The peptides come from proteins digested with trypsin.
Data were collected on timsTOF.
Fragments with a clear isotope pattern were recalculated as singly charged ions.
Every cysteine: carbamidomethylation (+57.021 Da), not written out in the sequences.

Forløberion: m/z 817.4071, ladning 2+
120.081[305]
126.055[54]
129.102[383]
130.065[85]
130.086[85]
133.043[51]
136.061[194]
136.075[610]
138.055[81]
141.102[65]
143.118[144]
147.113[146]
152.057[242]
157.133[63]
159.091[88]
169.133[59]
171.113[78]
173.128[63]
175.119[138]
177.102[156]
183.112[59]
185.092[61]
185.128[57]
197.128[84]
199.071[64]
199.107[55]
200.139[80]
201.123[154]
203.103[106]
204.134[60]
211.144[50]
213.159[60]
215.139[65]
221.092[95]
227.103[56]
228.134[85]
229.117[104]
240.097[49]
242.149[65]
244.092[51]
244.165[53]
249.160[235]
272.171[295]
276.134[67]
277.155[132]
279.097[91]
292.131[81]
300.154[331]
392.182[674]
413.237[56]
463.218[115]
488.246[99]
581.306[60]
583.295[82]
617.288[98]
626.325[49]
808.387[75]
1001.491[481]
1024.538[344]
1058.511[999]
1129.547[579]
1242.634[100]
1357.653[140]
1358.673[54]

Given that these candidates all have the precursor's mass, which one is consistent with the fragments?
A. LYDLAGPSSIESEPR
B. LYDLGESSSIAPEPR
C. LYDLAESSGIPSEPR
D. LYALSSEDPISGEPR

LYDLAGPSSIESEPR, choice A. Matched b and y ions: 11 for A, 7 for B, 9 for C and 4 for D.

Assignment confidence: very strong
Annotated peaks: {"136.08": "immonium Y", "157.13": "internal LA-CO", "173.13": "internal SI-CO", "175.12": "y1", "183.11": "internal SI-H2O", "185.09": "internal PS", "185.13": "internal LA", "199.11": "internal EP-CO", "201.12": "internal SI", "227.10": "internal EP", "229.12": "internal DL", "242.15": "internal LAG", "249.16": "a2", "272.17": "y2", "277.16": "b2", "279.10": "internal YD", "300.15": "internal DLA", "392.18": "b3", "463.22": "internal YDLA", "488.25": "y4", "617.29": "y5", "1001.49": "y9", "1058.51": "y10", "1129.55": "y11", "1242.63": "y12", "1357.65": "y13"}